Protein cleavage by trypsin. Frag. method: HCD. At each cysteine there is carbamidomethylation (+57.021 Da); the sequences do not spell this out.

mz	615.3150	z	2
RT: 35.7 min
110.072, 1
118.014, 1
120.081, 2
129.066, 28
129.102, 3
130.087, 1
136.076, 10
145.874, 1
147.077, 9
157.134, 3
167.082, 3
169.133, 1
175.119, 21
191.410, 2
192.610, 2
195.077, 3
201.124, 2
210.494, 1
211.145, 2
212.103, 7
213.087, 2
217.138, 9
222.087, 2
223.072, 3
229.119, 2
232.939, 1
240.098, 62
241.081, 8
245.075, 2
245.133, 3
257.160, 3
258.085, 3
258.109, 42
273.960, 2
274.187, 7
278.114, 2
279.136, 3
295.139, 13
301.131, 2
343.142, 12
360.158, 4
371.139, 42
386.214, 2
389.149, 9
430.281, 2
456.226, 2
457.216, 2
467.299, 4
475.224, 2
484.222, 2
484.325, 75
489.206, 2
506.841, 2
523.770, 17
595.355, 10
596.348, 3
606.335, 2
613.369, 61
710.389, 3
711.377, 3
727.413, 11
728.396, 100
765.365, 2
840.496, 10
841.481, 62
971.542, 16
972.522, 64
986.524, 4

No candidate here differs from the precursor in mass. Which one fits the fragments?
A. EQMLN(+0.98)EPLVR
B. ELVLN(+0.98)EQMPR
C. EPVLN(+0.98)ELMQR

Choose A, EQMLN(+0.98)EPLVR. b and y ions matched: 9 for A, 1 for B and 1 for C.

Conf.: 99%
Fragment matches:
m/z 175.119: y1
m/z 274.187: y2
m/z 484.325: y4
m/z 613.369: y5
m/z 728.396: y6
m/z 841.481: y7
m/z 972.522: y8
m/z 258.109: b2
m/z 389.149: b3
m/z 257.160: y2-NH3
m/z 467.299: y4-NH3
m/z 595.355: y5-H2O
m/z 596.348: y5-NH3
m/z 710.389: y6-H2O
m/z 240.098: b2-H2O
m/z 241.081: b2-NH3
m/z 371.139: b3-H2O
m/z 484.222: b4-H2O
m/z 201.124: LN(+0.98)-CO internal
m/z 211.145: PL internal
m/z 217.138: ML-CO internal
m/z 229.119: LN(+0.98) internal
m/z 245.075: N(+0.98)E internal
m/z 245.133: ML internal
m/z 360.158: MLN(+0.98) internal